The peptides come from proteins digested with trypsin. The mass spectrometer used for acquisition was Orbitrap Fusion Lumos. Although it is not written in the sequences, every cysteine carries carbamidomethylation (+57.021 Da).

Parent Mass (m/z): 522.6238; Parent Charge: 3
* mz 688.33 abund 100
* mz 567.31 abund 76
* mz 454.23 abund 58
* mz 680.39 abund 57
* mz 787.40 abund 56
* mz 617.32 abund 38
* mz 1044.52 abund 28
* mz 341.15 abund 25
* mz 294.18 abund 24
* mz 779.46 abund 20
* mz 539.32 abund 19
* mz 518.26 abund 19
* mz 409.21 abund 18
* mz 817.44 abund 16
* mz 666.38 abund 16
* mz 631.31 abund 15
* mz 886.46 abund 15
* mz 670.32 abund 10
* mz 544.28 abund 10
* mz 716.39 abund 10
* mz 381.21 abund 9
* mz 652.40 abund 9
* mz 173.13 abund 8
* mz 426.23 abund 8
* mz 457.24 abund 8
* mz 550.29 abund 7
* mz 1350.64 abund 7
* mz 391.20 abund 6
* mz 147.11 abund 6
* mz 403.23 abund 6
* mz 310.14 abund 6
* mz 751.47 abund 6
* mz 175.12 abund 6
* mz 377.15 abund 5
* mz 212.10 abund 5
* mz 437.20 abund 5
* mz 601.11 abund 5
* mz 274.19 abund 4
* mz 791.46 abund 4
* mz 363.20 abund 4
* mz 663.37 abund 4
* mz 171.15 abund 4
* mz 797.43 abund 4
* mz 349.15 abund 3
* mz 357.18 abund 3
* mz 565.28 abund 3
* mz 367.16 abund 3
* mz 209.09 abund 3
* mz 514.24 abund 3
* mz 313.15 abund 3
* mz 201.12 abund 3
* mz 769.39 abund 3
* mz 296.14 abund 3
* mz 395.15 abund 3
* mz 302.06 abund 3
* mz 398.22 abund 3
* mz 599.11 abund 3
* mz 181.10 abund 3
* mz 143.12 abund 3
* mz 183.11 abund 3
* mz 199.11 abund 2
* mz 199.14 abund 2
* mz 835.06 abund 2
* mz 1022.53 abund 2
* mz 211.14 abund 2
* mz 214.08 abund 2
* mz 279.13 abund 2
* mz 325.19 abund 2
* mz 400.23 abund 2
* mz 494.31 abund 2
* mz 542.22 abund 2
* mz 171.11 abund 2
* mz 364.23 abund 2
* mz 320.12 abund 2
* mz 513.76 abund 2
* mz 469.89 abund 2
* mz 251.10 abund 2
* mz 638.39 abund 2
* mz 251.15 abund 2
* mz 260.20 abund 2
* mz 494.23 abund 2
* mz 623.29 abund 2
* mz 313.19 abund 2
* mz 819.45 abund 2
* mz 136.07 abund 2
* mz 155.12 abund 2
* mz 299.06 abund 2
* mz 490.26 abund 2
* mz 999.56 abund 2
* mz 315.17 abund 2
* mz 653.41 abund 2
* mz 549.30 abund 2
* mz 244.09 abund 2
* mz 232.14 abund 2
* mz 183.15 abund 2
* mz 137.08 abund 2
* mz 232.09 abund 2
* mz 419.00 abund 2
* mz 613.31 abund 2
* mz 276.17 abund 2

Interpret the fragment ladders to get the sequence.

The precursor is at m/z 522.6238, its charge is 3+, and its neutral mass is 1564.850 Da.

y ions read from the C-terminal end; the starting point is water plus a proton (19.018):
y1 147.11: +128.09 = K
y2 294.18: +147.07 = F
y3 457.24: +163.06 = Y
y4 544.28: +87.04 = S
y5 631.31: +87.03 = S
y6 688.33: +57.02 = G
y7 787.40: +99.07 = V
y8 886.46: +99.06 = V
y9 999.56: +113.10 = L/I
Beyond the last y ion, up to the whole peptide (MH+): 566.30 = a gap, left open

b series (read from the N-terminus; start 1.007, a proton):
b2 211.14: +210.13 = tentatively L/I + P, order unknown
b3 325.19: +114.05 = N
b4 454.23: +129.04 = E
b5 567.31: +113.08 = L/I
b6 680.39: +113.08 = L/I
b7 779.46: +99.07 = V

What the steps support is [210.13]NELLVVGSSYFK; they leave the rest open. I and L are not distinguished.

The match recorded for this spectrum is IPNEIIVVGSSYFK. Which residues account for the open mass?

The gap of 210.13 is IP, calculated 210.137.
The peptide's calculated mass is 1564.850 Da.

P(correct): 99%
Ion assignments: 147.11 [y1]; 171.15 [internal-VV-28]; 183.15 [a2]; 199.14 [internal-VV]; 211.14 [b2]; 212.10 [internal-PN]; 214.08 [internal-GSS-18]; 232.09 [internal-GSS]; 244.09 [internal-NE]; 251.10 [internal-SY]; 276.17 [y2-18]; 294.18 [y2]; 325.19 [b3]; 341.15 [internal-PNE]; 357.18 [internal-NEI]; 395.15 [internal-GSSY]; 426.23 [a4]; 437.20 [b4-17]; 454.23 [b4]; 457.24 [y3]; 539.32 [a5]; 544.28 [y4]; 549.30 [b5-18]; 550.29 [b5-17]; 567.31 [b5]; 631.31 [y5]; 652.40 [a6]; 663.37 [b6-17]; 666.38 [internal-PNEIIV]; 670.32 [y6-18]; 680.39 [b6]; 688.33 [y6]; 751.47 [a7]; 769.39 [y7-18]; 779.46 [b7]; 787.40 [y7]; 886.46 [y8]; 999.56 [y9]